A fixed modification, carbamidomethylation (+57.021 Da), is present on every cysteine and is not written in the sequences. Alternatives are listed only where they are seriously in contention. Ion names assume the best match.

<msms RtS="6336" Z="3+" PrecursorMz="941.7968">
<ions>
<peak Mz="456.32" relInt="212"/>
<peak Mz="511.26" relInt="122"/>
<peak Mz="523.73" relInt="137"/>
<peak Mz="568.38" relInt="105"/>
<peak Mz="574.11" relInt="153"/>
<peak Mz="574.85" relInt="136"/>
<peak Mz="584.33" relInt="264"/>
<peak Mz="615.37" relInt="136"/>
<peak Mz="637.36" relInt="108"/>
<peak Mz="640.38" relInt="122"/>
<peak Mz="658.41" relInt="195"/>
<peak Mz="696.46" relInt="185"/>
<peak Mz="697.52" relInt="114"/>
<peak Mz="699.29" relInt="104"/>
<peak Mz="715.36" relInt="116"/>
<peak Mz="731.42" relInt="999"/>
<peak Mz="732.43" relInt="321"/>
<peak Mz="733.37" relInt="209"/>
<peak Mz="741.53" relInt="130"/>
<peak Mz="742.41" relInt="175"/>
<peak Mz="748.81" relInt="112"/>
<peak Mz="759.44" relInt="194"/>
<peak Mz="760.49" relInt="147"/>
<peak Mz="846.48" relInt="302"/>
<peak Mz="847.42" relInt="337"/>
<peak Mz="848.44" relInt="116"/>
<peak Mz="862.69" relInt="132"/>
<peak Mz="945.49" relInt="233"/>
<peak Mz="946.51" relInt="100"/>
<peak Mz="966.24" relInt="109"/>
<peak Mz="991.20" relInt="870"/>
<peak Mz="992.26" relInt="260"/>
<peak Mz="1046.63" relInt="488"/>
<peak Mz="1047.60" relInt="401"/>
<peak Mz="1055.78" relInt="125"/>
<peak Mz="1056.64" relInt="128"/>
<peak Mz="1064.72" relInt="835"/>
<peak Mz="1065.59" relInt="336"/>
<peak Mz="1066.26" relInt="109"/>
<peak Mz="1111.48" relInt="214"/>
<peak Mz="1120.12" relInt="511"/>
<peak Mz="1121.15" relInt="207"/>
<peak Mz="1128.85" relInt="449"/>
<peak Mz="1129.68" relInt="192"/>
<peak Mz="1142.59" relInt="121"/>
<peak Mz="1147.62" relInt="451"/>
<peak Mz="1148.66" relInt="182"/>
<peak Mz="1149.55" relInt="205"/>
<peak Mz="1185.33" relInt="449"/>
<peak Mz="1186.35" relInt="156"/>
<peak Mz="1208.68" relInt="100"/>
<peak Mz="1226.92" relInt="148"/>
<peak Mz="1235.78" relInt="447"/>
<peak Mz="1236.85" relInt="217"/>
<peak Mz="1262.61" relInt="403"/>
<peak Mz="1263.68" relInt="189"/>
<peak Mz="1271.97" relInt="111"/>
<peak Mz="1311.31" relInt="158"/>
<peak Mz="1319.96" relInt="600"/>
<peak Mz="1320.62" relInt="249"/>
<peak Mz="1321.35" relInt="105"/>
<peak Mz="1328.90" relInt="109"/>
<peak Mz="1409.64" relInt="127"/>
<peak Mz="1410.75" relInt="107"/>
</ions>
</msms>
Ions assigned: [(456.32, "y4"), (584.33, "y5 +Q"), (731.42, "y6 +F"), (846.48, "y7 +D"), (945.49, "y8 +V"), (1046.63, "y9 +T"), (1147.62, "y10 +T"), (1262.61, "y11 +D"), (1409.64, "y12 +F"), (748.81, "y13++ +S"), (991.20, "y18++"), (1064.72, "y19++ +F"), (1128.85, "y20++ +Q"), (1185.33, "y21++ +L"), (1235.78, "y22++ +T"), (1319.96, "y24++ +PA"), (568.38, "b6"), (696.46, "b7 +Q"), (1142.59, "b11"), (732.43, "y6 isotope"), (946.51, "y8 isotope"), (1047.60, "y9 isotope"), (1148.66, "y10 isotope"), (1263.68, "y11 isotope"), (1410.75, "y12 isotope")]
Best candidate: GKPATLQFTPTANSFDTTVDFQGSHR
Match probability: 0.99
Elemental formula: C124H187N35O41 | Calculated mass: 2822.3624 Da | Explained intensity: 57% | Backbone bonds with an ion: 17 of 25 | From protein: Uncharacterized protein (Bd2227, Q6MKZ9) | Taxon: Bdellovibrio bacteriovorus | Stretches of unproven order: G1-K2, P3-A4, T9-T11, A12-N13, G23-R26

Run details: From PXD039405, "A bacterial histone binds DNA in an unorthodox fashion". For digestion, trypsin was used. The data were collected using CID fragmentation. Fragments were measured at unit resolution, so match them within 0.5 m/z.